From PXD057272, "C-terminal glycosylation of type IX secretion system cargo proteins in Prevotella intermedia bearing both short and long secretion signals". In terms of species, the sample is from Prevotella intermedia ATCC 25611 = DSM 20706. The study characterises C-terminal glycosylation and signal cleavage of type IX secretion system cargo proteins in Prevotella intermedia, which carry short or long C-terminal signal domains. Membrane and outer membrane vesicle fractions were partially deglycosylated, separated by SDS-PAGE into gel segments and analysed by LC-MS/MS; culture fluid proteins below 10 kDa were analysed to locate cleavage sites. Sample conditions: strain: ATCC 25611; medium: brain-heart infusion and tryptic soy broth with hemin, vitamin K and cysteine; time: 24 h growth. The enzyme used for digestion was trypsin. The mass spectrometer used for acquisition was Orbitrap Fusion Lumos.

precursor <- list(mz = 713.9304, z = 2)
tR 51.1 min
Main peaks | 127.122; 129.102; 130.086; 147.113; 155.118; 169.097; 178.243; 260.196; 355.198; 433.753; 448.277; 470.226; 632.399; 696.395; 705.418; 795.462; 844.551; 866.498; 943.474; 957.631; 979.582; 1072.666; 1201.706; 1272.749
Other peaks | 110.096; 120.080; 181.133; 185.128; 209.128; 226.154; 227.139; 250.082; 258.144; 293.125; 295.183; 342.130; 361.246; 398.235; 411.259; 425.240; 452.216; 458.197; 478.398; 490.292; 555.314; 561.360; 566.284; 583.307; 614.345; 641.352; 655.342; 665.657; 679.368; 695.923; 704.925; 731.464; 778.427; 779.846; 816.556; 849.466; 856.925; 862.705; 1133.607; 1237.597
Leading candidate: [Delta:H(2)C(2)]-KAEDILVALSTLK
ID confidence: 90%
Mods: an acetaldehyde adduct on the N-terminus
Bond coverage: 12 of 12
Protein's organism: Prevotella intermedia
Matched peaks: a1 127.122 | y1-H2O 129.102 | y1-NH3 130.086 | y1 147.113 | b1 155.118 | internal AL 185.128 | b2-NH3 209.128 | b2 226.154 | y2 260.196 | b3 355.198 | y3 361.246 | b7++ 398.235 | b8-NH3++ 425.240 | b8++ 433.753 | y4 448.277 | b4-H2O 452.216 | b4 470.226 | b9++ 490.292 | a5 555.314 | y5 561.360 | b5-NH3 566.284 | b5 583.307 | y6 632.399 | b6-NH3 679.368 | b6 696.395 | precursor-H2O++ 704.925 | precursor-NH3++ 705.418 | y7 731.464 | b7-NH3 778.427 | b7 795.462 | y8 844.551 | b8-NH3 849.466 | b8 866.498 | y9 957.631 | b9 979.582 | y10 1072.666 | y11 1201.706 | y12 1272.749